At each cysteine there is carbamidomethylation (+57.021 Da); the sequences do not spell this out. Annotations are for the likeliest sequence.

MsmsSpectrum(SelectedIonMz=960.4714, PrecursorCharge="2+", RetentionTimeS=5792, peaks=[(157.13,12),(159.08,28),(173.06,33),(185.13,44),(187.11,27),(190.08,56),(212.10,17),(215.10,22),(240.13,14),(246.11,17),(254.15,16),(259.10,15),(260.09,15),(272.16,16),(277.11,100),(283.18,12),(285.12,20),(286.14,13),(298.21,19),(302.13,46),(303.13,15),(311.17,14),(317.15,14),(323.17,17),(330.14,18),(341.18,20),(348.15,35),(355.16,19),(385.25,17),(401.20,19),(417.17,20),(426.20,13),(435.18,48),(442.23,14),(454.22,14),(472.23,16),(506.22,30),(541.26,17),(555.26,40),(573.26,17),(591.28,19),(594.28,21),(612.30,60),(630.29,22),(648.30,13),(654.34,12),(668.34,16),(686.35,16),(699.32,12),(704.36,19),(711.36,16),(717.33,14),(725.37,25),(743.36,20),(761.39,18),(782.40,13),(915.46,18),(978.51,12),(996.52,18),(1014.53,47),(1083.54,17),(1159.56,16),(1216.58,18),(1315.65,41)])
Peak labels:
y_2 +GN	190.08
y_3 +S	277.11
y_4 +A	348.15
y_5 +S	435.18
y_6 +A	506.22
y_13	1159.56
y_14 +G	1216.58
b_2 +IA	185.13
b_3 +L	298.21
b_4 +S	385.25
b_7 +STM	704.36
b_8 +G	761.39
b_10 +PG	915.46
b_11 +V	1014.53
b_14 +SVD	1315.65
y_2-NH3	173.06
y_3-H2O	259.10
y_3-NH3	260.09
y_4-H2O	330.14
y_5-H2O	417.17
b_7-H2O	686.35
b_11-H2O	996.52
b_12-H2O	1083.54
a_2	157.13
int AS	159.08
int VS	187.11
int GPG	212.10
int VD	215.10
int SAS	246.11
int PGV	254.15
int ALS	272.16
int DVA	286.14
int SVD	302.13
int SASG	303.13
int GPGV	311.17
int ASAS	317.15
int PGVS	341.18
int VSVD	401.20
Peptide matches:
- IALSSTMGPGVSVDVASASGN | uncertain, 50%
- IAISSTMGPGVSVDVASASGN | uncertain, 50%
The I/L forms fit the peaks equally well.

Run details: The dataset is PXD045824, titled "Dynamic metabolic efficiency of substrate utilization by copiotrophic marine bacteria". Organisms in this study: Alteromonas macleodii and Ruegeria pomeroyi DSS-3. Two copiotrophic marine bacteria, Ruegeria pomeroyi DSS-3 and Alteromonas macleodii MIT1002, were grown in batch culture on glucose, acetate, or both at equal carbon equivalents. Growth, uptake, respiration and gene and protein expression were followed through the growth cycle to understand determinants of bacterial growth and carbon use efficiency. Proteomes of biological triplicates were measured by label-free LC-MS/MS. The protease here was trypsin. Measured on Orbitrap Fusion.